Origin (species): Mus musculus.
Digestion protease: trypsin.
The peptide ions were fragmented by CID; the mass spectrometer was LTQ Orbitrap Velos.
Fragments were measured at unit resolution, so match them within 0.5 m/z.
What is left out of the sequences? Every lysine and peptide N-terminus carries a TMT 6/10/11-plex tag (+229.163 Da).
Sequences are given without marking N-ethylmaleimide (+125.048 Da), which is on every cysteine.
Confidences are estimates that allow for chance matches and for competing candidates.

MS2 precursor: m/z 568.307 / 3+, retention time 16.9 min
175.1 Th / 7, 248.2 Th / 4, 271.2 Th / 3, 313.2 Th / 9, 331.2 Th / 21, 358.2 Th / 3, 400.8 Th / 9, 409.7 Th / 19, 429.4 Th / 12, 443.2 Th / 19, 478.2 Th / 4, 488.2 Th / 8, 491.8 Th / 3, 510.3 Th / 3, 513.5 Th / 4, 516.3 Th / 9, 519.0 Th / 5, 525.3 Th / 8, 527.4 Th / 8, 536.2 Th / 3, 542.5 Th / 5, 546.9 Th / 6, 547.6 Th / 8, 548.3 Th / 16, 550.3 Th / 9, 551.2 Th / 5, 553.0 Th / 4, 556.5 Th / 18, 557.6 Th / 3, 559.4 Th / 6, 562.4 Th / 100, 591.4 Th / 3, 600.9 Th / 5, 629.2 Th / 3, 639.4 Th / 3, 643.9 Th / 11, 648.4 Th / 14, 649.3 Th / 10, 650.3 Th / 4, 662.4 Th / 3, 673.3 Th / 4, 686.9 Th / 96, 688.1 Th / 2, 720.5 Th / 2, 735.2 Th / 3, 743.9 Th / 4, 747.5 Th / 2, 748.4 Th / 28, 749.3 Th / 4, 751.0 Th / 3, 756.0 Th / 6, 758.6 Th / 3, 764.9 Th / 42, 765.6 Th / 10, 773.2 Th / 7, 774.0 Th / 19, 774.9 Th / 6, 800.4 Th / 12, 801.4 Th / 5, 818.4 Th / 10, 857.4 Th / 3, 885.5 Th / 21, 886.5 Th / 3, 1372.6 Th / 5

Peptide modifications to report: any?
None to report.

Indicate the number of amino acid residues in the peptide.
Peptide length = 12 residues.

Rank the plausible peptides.
#1 QYQVHPAFGDRR (confident, 99%)

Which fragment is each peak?
175.1 (y(1)) | 313.2 (y(2)-H2O) | 331.2 (y(2)) | 358.2 (b(1)) | 400.8 (y(7)-H2O 2+) | 409.7 (y(7) 2+) | 443.2 (b(5) 2+ or y(11)-H2O 3+) | 478.2 (y(8) 2+) | 491.8 (b(6) 2+) | 527.4 (b(7) 2+) | 562.4 (prec-H2O 3+) | 600.9 (b(8) 2+) | 673.3 (y(11) 2+) | 686.9 (b(10) 2+) | 748.4 (b(4)) | 749.3 (b(4) iso1) | 756.0 (b(11)-H2O 2+) | 764.9 (b(11) 2+) | 800.4 (y(7)-H2O) | 818.4 (y(7)) | 857.4 (a(5)) | 885.5 (b(5)) | 886.5 (b(5) iso1) | 1372.6 (b(10))

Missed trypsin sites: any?
1 (after R11).

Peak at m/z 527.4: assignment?
The peak at m/z 527.4 belongs to b(7) 2+, i.e. the first 7 residues (QYQVHPA), charge 2+.

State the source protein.
Proline dehydrogenase 1, mitochondrial (Prodh, Q9WU79), residues 179 to 190.

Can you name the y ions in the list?
y1, y2, y7, y8 and y11.